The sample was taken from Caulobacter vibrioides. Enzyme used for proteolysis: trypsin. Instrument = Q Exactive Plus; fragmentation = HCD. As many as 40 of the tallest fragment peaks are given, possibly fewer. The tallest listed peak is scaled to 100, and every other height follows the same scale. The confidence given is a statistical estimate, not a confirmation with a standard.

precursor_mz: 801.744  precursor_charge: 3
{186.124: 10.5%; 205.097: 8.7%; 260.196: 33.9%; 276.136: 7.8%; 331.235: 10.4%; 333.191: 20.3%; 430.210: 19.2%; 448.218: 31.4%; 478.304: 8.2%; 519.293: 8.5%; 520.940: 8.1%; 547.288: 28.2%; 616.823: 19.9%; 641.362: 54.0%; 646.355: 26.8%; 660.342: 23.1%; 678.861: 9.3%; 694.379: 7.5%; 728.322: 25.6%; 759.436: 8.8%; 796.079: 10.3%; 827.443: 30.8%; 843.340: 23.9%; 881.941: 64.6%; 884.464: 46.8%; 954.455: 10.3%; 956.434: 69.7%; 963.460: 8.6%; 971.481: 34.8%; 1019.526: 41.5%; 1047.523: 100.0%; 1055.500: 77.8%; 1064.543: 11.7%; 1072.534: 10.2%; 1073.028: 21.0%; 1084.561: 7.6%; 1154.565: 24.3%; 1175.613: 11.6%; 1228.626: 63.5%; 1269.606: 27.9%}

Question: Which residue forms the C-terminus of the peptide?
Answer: Lysine (K).

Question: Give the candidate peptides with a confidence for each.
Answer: ILREEWGYKGSIQSDYFAIK
Certainty: 90%

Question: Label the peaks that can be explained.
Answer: {"186.12": "internal KG", "260.20": "y2", "331.24": "y3", "478.30": "y4", "616.82": "b10++", "641.36": "b5", "660.34": "b11++", "678.86": "y12++", "796.08": "p-NH3+++", "827.44": "b6", "881.94": "b15++", "884.46": "b7", "954.46": "y8-NH3", "963.46": "b16++", "971.48": "y8", "1019.53": "a8", "1047.52": "b8", "1072.53": "b18++", "1073.03": "b18++ 13C", "1084.56": "y9", "1154.57": "y10-NH3", "1175.61": "b9", "1228.63": "y11"}

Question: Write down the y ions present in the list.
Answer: y2, y3, y4, y8, y9, y11 and y12.

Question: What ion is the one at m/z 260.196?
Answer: The signal at m/z 260.196 corresponds to y2, namely the last 2 residues (IK), charge 1+.